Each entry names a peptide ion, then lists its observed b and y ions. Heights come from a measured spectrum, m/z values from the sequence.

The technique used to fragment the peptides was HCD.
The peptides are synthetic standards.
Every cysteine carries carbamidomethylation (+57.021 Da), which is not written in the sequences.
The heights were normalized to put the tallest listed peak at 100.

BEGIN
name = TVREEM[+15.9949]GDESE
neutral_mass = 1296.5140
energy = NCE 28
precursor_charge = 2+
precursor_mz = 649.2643
m/z|Relative intensity|assignment
148.060|44|y1
201.123|13|b2
235.092|100|y2
357.224|10|b3
364.135|7|y3
381.676|4|b6^2
467.700|27|b8^2
486.267|3|b4
532.222|38|b9^2
536.183|7|y5
575.738|36|b10^2
615.310|14|b5
683.219|5|y6
762.345|31|b6
819.367|10|b7
934.393|39|b8
1063.436|90|b9
1097.405|17|y9
1150.468|27|b10
END

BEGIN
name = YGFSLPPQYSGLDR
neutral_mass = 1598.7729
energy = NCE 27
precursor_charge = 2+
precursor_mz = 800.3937
m/z|Relative intensity|assignment
175.119|1|y1
221.092|3|b2
368.160|3|b3
455.193|4|b4
468.233|2|y8^2
516.759|54|y9^2
547.283|2|y5
568.277|5|b5
573.301|1|y10^2
710.347|2|y6
935.458|9|y8
1032.511|100|y9
1145.595|4|y10
1232.627|5|y11
END

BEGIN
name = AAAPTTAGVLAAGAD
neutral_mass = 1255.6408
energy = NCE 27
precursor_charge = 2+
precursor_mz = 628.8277
m/z|Relative intensity|assignment
134.045|75|y1
143.081|62|b2
205.082|100|y2
214.119|75|b3
262.103|75|y3
333.140|88|y4
404.178|50|y5
513.267|25|b6
517.262|75|y6
584.304|25|b7
641.325|12|b8
673.352|12|y8
740.394|62|b9
853.478|50|b10
924.515|50|b11
995.552|12|b12
1043.537|25|y12
1052.573|38|b13
END

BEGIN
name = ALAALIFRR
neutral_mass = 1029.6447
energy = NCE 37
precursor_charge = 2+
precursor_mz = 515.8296
m/z|Relative intensity|assignment
175.119|88|y1
185.128|100|b2
256.166|82|b3
296.190|5|y4^2
327.203|31|b4
331.220|3|y2
352.732|10|y5^2
388.250|18|y6^2
423.769|43|y7^2
440.287|16|b5
478.288|15|y3
480.311|36|y8^2
591.373|21|y4
704.457|24|y5
775.494|22|y6
846.531|36|y7
856.540|13|b8
END

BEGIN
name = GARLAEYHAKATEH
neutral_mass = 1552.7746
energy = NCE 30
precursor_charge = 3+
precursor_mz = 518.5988
m/z|Relative intensity|assignment
156.077|100|y1
285.119|9|y2
285.167|5|b3
328.672|9|y6^2
386.167|12|y3
397.201|35|y7^2
449.730|53|b8^2
457.204|23|y4
478.733|49|y8^2
485.249|28|b9^2
549.296|21|b10^2
578.773|5|y10^2
584.815|16|b11^2
585.299|37|y5
598.331|58|b6
635.339|21|b12^2
656.336|49|y6
699.860|84|b13^2
761.394|53|b7
793.395|5|y7
898.453|9|b8
969.490|7|b9
END

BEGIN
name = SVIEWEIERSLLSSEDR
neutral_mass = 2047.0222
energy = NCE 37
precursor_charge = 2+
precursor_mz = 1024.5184
m/z|Relative intensity|assignment
175.119|100|y1
187.108|47|b2
290.146|54|y2
300.192|25|b3
419.188|4|y3
429.234|23|b4
506.221|8|y4
531.781|26|y9^2
593.253|17|y5
596.302|6|y10^2
615.314|6|b5
652.844|24|y11^2
706.337|12|y6
717.365|4|y12^2
728.396|2|b12^2
744.356|7|b6
810.405|40|y13^2
819.421|11|y7
874.926|5|y14^2
906.453|22|y8
931.468|6|y15^2
986.483|2|b8
1062.554|2|y9
1142.584|7|b9
1342.700|5|b11
1455.784|5|b12
1758.891|9|b15
1873.918|22|b16
END